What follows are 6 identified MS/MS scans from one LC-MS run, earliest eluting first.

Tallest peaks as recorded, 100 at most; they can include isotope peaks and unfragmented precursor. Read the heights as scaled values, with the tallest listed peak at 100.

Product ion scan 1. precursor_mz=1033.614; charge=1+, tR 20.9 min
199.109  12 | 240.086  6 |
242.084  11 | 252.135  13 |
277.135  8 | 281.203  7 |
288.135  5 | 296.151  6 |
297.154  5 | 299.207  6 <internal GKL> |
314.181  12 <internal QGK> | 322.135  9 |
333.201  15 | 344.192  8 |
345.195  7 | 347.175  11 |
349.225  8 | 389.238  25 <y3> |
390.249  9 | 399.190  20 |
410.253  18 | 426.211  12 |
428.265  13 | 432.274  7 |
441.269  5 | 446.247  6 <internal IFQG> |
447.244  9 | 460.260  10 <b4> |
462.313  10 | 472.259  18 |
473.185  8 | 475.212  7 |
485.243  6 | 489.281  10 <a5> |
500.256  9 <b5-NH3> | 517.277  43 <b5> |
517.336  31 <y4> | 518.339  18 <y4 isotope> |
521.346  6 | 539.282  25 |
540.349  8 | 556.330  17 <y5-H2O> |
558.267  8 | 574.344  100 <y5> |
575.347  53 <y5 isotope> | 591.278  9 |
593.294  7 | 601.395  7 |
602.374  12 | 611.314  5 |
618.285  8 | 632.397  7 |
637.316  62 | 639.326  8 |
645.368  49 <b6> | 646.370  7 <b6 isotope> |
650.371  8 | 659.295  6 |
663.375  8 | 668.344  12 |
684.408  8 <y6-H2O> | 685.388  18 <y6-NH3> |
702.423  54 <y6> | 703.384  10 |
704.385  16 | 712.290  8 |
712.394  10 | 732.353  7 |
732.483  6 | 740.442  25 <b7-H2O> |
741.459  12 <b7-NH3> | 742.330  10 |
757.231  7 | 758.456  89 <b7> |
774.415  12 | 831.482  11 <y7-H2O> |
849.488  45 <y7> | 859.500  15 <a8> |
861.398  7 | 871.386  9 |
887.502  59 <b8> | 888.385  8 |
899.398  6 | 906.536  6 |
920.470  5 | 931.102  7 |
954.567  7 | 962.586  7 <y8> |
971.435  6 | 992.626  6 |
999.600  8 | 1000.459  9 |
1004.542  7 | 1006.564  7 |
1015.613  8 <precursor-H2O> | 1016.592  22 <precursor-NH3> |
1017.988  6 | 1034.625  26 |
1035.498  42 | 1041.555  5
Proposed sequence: AIFQGKLEK
Probability: 99%

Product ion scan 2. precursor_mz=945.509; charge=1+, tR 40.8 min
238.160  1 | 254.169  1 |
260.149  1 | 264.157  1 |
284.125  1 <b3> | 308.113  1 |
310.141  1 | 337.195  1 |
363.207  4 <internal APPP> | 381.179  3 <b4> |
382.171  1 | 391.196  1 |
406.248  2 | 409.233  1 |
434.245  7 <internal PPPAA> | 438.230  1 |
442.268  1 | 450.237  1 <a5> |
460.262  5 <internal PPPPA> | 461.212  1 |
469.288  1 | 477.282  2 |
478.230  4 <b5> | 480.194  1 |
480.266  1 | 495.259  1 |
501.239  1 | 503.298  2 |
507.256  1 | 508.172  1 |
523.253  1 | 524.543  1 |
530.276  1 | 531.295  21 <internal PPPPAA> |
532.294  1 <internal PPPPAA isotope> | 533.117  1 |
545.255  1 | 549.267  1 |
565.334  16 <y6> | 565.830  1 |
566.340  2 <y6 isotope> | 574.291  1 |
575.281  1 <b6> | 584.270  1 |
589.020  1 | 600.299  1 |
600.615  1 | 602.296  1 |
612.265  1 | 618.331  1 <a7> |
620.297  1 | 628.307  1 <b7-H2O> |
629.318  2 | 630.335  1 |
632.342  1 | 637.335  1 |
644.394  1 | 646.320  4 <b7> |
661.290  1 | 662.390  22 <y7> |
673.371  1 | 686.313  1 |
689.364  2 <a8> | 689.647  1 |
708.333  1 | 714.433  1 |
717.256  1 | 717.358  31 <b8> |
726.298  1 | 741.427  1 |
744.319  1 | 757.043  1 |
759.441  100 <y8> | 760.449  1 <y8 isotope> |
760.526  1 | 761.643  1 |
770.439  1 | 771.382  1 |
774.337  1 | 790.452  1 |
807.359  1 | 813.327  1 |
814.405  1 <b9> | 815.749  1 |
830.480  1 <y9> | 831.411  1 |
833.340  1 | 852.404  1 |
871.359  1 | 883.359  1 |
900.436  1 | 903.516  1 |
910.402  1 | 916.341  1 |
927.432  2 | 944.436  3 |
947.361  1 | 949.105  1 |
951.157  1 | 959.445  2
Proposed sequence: DAPPPPAAPL
Probability: 99%

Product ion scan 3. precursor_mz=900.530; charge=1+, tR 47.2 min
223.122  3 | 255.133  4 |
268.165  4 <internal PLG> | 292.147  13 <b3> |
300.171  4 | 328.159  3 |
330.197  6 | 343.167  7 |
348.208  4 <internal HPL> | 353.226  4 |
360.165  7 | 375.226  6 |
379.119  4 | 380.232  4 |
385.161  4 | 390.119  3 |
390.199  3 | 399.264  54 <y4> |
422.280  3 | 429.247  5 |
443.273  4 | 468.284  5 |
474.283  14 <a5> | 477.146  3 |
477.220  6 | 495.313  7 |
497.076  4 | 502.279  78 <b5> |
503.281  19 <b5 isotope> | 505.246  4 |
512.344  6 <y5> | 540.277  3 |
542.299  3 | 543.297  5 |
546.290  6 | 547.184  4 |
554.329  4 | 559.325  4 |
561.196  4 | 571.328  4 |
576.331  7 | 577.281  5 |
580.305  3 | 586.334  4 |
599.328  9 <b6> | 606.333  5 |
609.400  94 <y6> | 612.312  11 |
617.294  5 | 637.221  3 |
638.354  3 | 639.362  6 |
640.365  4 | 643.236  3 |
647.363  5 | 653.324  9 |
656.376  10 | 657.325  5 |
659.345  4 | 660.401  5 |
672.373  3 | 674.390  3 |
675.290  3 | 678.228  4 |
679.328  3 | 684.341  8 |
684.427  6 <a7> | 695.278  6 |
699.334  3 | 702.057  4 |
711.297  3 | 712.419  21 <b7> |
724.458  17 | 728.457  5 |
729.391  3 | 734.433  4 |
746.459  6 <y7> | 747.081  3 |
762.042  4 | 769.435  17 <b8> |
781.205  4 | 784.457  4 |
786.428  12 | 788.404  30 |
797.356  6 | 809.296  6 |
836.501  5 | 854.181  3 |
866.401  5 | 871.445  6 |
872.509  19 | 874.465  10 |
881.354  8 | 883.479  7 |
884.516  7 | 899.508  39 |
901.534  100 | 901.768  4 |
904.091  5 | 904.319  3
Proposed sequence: PGHPLPLGL
Probability: 99%

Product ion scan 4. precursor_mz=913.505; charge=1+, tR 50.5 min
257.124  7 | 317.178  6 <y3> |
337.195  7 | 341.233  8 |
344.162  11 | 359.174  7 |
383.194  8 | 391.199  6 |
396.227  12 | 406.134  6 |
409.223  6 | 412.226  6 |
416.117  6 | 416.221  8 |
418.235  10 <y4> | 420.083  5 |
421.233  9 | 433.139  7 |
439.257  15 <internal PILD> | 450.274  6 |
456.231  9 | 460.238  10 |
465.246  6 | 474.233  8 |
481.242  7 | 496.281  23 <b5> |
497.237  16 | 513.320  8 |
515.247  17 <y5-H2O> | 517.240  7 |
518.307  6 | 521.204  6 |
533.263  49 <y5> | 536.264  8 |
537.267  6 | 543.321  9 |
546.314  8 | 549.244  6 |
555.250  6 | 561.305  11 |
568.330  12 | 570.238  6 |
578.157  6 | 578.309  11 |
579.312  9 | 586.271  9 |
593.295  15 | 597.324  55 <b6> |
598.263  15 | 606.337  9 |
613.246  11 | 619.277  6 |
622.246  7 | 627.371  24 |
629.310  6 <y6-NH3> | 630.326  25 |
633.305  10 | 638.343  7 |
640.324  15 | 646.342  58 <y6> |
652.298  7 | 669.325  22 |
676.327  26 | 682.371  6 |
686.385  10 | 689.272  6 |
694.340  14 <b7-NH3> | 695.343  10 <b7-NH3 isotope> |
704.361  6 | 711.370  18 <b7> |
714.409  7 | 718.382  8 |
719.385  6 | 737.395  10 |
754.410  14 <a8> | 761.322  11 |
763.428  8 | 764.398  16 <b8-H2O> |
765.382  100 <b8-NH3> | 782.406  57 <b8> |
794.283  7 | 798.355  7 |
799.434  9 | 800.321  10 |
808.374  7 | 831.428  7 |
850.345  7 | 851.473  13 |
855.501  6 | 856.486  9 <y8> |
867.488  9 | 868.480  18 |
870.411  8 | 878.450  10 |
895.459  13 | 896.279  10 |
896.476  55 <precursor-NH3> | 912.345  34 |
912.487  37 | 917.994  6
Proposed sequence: GPILDTNAL
Probability: 99%

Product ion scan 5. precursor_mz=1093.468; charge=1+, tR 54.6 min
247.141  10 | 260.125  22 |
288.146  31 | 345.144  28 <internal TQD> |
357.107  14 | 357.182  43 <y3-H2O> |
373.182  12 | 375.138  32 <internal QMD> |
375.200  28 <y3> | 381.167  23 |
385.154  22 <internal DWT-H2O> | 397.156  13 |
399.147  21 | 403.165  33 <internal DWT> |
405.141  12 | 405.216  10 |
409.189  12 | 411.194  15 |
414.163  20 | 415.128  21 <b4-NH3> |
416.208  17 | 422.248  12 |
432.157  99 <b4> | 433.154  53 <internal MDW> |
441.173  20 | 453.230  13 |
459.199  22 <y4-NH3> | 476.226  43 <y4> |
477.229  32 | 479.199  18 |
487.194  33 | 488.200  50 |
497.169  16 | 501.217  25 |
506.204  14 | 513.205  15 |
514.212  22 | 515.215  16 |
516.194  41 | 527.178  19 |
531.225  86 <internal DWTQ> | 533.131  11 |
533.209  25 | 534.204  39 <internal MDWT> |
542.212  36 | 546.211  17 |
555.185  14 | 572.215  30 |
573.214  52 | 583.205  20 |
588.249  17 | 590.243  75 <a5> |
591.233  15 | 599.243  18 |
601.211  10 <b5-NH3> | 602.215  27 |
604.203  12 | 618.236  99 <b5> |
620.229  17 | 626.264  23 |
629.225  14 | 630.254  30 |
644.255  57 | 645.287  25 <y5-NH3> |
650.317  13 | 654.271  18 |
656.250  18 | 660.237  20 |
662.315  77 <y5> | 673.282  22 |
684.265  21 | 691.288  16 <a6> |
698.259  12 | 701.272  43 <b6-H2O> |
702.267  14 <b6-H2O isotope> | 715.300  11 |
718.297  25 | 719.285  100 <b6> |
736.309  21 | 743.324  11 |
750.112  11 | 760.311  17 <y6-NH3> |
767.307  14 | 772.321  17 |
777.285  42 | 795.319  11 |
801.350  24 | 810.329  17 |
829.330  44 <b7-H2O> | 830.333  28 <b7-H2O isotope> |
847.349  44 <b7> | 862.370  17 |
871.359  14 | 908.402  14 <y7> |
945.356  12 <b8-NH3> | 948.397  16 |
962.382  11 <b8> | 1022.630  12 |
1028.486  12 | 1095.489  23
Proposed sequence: GQMDWTQDL
Probability: 99%

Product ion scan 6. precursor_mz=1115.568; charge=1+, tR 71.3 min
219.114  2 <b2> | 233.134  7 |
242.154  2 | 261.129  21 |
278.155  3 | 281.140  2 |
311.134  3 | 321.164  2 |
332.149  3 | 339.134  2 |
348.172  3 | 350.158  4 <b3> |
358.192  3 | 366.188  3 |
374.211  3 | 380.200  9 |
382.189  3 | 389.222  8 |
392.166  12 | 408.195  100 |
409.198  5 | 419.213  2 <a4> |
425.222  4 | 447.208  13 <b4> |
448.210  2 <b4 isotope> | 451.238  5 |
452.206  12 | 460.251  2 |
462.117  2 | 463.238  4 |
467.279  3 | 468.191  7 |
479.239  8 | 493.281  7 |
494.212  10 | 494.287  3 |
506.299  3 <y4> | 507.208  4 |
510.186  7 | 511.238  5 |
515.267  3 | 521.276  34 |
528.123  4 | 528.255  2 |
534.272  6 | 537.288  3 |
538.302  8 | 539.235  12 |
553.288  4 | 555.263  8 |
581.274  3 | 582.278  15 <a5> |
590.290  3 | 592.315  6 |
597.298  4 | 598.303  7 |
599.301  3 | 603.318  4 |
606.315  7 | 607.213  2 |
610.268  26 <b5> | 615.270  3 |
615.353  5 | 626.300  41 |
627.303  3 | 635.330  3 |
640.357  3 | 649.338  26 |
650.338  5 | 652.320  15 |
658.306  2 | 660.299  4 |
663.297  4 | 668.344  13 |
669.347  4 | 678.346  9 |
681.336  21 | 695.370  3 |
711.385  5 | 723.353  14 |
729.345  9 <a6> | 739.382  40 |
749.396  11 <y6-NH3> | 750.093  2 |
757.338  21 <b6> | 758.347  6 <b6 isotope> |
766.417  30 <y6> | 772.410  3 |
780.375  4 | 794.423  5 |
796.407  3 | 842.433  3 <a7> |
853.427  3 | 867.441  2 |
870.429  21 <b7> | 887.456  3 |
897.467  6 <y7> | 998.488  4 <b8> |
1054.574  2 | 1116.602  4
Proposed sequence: FAMPYFIQV
Probability: 99%

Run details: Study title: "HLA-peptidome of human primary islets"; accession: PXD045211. The sample was obtained from Homo sapiens. Undigested sample; no protease applied. Instrument | timsTOF SCP.